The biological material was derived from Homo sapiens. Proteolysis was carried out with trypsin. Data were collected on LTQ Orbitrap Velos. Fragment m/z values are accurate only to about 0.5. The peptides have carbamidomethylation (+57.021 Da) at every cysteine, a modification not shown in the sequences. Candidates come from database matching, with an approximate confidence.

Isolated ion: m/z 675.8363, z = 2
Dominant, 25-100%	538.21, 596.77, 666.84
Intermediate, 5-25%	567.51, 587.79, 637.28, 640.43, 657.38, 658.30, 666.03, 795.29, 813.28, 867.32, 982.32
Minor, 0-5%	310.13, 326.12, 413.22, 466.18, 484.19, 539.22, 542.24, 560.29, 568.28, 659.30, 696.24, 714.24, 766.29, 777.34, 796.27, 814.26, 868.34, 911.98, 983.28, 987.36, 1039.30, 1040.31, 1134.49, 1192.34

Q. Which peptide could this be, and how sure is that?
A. GTPLDTEVPMER[+6.0201] [secure, 99%]

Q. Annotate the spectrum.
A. {"y2": 310.13, "b5-H2O": 466.18, "b5": 484.19, "y4": 538.21, "y10-H2O²⁺": 587.79, "y10²⁺": 596.77, "y5": 637.28, "precursor-H2O²⁺": 666.84, "b7-H2O": 696.24, "b7": 714.24, "y6": 766.29, "b8-H2O": 795.29, "b8-H2O M+1": 796.27, "b8": 813.28, "b8 M+1": 814.26, "y7": 867.32, "y7 M+1": 868.34, "y8": 982.32, "y8 M+1": 983.28}

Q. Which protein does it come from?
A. Pyruvate carboxylase, mitochondrial (PC, P11498), residues 819 to 830.

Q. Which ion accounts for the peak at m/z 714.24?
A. At m/z 714.24: b7, corresponding to the first 7 residues (GTPLDTE), charge 1+.

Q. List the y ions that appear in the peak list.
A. y2, y4, y5, y6, y7, y8 and y10.